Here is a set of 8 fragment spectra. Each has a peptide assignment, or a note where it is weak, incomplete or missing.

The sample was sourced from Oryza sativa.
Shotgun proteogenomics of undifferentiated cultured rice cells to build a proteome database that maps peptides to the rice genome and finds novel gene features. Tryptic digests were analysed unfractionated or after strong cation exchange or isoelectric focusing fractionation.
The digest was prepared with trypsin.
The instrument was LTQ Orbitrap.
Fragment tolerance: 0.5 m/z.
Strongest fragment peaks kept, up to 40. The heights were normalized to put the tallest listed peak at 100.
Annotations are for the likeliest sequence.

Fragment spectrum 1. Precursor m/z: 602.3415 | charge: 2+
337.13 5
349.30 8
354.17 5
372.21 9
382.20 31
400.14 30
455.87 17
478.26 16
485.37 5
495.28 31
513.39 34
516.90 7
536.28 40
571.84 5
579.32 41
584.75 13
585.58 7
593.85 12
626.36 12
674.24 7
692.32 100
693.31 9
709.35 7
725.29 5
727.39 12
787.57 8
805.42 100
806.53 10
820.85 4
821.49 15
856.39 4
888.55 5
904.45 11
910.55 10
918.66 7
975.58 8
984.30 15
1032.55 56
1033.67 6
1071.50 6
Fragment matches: no assignments
Proposed peptide: no confident match

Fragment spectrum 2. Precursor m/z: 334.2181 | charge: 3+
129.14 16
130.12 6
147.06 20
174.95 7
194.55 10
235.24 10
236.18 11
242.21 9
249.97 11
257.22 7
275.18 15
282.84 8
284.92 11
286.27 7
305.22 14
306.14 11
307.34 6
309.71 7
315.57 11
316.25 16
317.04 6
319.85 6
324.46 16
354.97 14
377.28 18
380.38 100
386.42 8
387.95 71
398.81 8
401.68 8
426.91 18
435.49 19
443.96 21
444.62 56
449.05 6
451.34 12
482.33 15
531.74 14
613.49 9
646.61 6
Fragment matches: 147.06 -> y1, 194.55 -> y3^2+, 242.21 -> b2, 257.22 -> y2-H2O, 275.18 -> y2, 380.38 -> y6^2+, 387.95 -> y3, 444.62 -> y7^2+, 613.49 -> b5
Proposed peptide: IKLEELKK [strong, 90%]
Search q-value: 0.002
Taxon: Oryza sativa
Order taken from the database: L3-E5

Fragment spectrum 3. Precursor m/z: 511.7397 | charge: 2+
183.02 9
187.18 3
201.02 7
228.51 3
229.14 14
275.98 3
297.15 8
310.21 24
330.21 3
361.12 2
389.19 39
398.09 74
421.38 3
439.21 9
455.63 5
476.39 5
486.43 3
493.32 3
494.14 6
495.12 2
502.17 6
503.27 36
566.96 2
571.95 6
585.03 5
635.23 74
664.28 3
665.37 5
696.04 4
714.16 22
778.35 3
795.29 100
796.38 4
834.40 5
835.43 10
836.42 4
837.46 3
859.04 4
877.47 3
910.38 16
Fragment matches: no assignments
Proposed peptide: unassigned

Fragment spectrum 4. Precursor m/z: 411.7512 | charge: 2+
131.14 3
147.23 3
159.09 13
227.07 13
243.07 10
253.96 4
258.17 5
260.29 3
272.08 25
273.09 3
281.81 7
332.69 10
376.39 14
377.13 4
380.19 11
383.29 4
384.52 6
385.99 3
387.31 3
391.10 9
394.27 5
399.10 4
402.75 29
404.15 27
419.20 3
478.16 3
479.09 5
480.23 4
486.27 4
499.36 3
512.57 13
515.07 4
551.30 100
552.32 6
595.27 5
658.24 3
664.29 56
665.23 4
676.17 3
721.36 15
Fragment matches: 131.14 -> a2, 159.09 -> b2, 243.07 -> y2-NH3, 272.08 -> b3, 332.69 -> y6^2+, 402.75 -> p-H2O^2+, 404.15 -> y4, 419.20 -> b4, 551.30 -> y5, 552.32 -> y5 13C, 658.24 -> b7-H2O, 664.29 -> y6, 665.23 -> y6 13C, 676.17 -> b7, 721.36 -> y7
Proposed peptide: TGLFGSLK [strong, 95%]
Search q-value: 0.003
Taxon: Oryza sativa
Order taken from the database: G5-L7

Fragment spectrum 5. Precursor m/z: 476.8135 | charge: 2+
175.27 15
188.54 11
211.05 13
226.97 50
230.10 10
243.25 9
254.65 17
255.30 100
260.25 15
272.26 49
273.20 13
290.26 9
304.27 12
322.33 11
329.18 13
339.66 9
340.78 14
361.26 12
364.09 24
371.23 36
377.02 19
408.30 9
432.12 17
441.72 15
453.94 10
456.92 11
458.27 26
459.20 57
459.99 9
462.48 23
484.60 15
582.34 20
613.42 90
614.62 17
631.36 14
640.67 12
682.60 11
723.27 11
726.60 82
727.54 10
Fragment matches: 175.27 -> y1, 226.97 -> b2, 272.26 -> y2, 322.33 -> b3-H2O, 364.09 -> y6^2+, 371.23 -> y3, 582.34 -> b5, 613.42 -> y5, 614.62 -> y5 13C, 726.60 -> y6, 727.54 -> y6 13C
Proposed peptide: LLIELVPR [strong, 95%]
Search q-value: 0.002
Order taken from the database: E4-L5

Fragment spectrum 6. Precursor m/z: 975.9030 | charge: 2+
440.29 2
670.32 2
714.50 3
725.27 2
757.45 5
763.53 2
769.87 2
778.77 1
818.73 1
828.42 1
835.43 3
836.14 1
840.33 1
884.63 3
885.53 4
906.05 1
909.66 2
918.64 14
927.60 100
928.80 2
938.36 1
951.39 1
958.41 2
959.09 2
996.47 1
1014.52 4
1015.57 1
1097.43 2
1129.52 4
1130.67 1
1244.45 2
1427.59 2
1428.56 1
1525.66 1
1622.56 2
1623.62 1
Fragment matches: no assignments
Proposed peptide: no confident match

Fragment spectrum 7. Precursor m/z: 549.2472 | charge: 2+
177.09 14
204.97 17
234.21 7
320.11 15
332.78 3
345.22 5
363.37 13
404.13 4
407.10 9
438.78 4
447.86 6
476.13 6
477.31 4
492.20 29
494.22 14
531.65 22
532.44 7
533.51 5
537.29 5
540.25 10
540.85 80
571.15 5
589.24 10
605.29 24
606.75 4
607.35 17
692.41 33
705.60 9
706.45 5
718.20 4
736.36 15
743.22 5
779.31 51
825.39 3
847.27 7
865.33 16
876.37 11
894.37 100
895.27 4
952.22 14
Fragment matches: no assignments
Proposed peptide: no reliable match

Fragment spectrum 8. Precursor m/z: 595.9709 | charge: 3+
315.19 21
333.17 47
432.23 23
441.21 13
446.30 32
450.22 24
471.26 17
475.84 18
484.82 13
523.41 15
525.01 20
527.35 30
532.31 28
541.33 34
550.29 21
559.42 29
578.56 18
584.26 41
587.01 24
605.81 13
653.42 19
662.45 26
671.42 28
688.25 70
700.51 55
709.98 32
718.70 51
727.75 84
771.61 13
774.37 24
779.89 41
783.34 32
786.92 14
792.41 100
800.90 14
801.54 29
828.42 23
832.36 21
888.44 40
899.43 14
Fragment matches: no assignments
Proposed peptide: not identified